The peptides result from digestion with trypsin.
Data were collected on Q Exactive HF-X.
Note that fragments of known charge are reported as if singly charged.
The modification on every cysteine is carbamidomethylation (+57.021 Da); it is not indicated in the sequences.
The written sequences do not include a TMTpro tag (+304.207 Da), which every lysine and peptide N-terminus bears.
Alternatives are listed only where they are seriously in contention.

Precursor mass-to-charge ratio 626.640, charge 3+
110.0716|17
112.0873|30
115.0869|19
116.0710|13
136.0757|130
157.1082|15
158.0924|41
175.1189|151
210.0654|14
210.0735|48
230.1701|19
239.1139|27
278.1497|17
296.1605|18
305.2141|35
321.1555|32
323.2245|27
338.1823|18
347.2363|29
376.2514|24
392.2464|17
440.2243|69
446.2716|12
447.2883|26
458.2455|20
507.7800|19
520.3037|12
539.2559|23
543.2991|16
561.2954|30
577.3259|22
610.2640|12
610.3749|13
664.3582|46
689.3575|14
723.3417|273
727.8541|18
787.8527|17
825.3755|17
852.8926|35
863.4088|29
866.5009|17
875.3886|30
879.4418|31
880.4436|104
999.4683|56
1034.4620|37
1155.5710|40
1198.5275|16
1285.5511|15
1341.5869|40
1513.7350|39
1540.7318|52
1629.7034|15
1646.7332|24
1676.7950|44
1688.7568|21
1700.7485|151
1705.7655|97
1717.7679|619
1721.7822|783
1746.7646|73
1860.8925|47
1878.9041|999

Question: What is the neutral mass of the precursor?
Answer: 1876.898 Da. Working: subtract the proton mass 1.00728 from the m/z, then multiply by 3.

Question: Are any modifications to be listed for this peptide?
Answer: None to report.

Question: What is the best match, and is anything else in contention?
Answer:
* SQGSYGDRPSGGSYR | 99%

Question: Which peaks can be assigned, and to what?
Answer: 112.0873 is immonium R-NH3, 136.0757 is immonium Y, 157.1082 is y1-H2O, 158.0924 is y1-NH3, 175.1189 is y1, 305.2141 is tag ion, 321.1555 is y2-NH3, 338.1823 is y2, 392.2464 is b1, 440.2243 is y8²⁺, 520.3037 is b2, 539.2559 is y5, 577.3259 is b3, 664.3582 is b4, 723.3417 is y7, 879.4418 is y8, 999.4683 is b7, 1034.4620 is y10-NH3, 1155.5710 is b8, 1341.5869 is y13-NH3, 1540.7318 is b13